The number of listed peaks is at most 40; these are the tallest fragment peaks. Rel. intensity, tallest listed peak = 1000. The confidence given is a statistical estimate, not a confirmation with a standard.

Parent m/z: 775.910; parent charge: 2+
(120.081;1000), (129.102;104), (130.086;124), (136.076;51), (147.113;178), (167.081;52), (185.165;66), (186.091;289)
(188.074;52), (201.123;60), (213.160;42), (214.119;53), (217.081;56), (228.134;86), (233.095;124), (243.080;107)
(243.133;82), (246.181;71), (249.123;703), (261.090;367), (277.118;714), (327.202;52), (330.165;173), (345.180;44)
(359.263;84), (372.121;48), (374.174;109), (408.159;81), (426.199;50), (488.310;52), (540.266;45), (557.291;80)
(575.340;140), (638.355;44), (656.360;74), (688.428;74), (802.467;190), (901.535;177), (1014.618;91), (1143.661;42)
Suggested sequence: FEMELVNLSELVK, probability 99%
PTMs: none | Explained intensity: 86% | Backbone bonds with an ion: 11 of 12 | Protein match: Aspartate--tRNA(Asp/Asn) ligase (aspS, A0A0B6A969) | Residues: 294-306 | Measured neutral mass: 1549.805 Da
Marked peaks: 120.081 is immonium F | 129.102 is y1-H2O | 130.086 is y1-NH3 | 147.113 is y1 | 185.165 is int LV-CO | 201.123 is int LS | 213.160 is int LV | 214.119 is int VN | 217.081 is int SE | 228.134 is int NL | 233.095 is int EM-CO | 243.080 is int EM-H2O | 243.133 is int EL | 246.181 is y2 | 249.123 is a2 | 261.090 is int EM | 277.118 is b2 | 327.202 is int LVN | 330.165 is int LSE | 359.263 is y3 | 374.174 is int MEL | 408.159 is b3 | 488.310 is y4 | 575.340 is y5 | 688.428 is y6 | 802.467 is y7 | 901.535 is y8 | 1014.618 is y9 | 1143.661 is y10

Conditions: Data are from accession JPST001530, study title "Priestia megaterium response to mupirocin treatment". Sample organism: Priestia megaterium NBRC 15308 = ATCC 14581. Sample conditions: strain: NBRC 15308 (ATCC 14581). Protease: trypsin. Source instrument: Q Exactive.